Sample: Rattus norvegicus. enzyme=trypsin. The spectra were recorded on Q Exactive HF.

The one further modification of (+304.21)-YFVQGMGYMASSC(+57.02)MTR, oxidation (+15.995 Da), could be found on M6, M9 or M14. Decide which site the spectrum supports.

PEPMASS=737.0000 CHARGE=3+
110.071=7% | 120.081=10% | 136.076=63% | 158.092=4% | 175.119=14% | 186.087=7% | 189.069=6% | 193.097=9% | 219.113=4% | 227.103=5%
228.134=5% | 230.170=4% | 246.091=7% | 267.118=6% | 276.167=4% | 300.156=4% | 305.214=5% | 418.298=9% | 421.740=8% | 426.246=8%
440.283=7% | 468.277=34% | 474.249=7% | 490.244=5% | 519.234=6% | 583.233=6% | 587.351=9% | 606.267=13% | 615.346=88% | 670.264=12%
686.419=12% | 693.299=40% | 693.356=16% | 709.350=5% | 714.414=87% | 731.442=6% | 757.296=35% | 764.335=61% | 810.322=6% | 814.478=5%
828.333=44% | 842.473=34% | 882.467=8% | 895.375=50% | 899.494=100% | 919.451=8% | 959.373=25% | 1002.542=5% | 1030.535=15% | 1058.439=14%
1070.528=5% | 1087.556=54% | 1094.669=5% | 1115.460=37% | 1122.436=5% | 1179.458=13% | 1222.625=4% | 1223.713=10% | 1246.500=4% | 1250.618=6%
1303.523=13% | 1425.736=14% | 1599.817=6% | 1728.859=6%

The observation of y5 at 670.264, y6 at 757.296 and y7 at 828.333 is consistent with M14 and inconsistent with M9. M14 accounts for y6 at 757.296, y7 at 828.333 and b7 at 1087.556, which M6 cannot do. The site is M14, and the peptide is written (+304.21)-YFVQGMGYMASSC(+57.02)M(+15.99)TR.

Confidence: confident, 99%
Assignments:
- 175.119: y1
- 276.167: y2
- 583.233: y4
- 670.264: y5
- 757.296: y6
- 828.333: y7
- 959.373: y8
- 1122.436: y9
- 1179.458: y10
- 468.277: b1
- 615.346: b2
- 714.414: b3
- 842.473: b4
- 899.494: b5
- 1030.535: b6
- 1087.556: b7
- 1250.618: b8
- 158.092: y1-NH3
- 519.234: y4-CH4SO
- 606.267: y5-CH4SO
- 693.299: y6-CH4SO
- 764.335: y7-CH4SO
- 810.322: y7-H2O
- 895.375: y8-CH4SO
- 1058.439: y9-CH4SO
- 1115.460: y10-CH4SO
- 1246.500: y11-CH4SO
- 1303.523: y12-CH4SO
- 882.467: b5-NH3
- 1070.528: b7-NH3
- 440.283: a1
- 587.351: a2
- 686.419: a3
- 814.478: a4
- 1002.542: a6
- 1222.625: a8
- 186.087: int(QG)
- 189.069: int(GM)
- 228.134: int(VQ)
- 246.091: int(GMG)
- 120.081: immonium F
- 136.076: immonium Y
- 305.214: whole tag